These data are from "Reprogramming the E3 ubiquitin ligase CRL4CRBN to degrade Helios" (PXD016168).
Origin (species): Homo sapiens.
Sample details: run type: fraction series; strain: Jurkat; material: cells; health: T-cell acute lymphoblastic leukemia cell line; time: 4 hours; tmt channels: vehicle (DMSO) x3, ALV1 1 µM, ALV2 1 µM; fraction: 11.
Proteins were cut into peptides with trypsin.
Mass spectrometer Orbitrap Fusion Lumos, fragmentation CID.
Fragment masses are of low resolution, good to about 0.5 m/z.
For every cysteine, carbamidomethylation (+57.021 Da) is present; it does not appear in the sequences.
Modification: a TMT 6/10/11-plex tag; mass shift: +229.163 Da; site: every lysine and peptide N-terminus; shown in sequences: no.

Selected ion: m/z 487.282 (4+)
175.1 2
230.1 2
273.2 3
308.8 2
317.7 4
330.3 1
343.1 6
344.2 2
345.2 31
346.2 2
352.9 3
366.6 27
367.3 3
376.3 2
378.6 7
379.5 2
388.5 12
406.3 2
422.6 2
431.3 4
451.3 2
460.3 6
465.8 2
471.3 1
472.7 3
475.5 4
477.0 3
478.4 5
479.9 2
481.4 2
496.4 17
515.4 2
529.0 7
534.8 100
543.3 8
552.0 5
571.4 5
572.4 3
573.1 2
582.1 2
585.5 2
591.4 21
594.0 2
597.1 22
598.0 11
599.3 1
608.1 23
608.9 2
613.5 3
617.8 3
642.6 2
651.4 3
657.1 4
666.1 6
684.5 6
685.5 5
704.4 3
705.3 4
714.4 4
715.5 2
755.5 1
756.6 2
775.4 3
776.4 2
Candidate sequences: {"DDRDLQIESLKR": "99%"}
Explained intensity: 34%; Bonds covered: 8 of 11; Taxon: Homo sapiens; Neutral mass: 1945.099 Da; Residues the ladder does not order: D4-L5, Q6-I7, L10-K11
Ion assignments: y1+ (175.1); b1+ (345.2); b4++ or y4++ (366.6); b2+ (460.3); y10+++ (496.4); b7++ (543.3); y7++ (552.0); b11+++ (591.4); b8++ (608.1); b9++ (651.4); y9++ (666.1)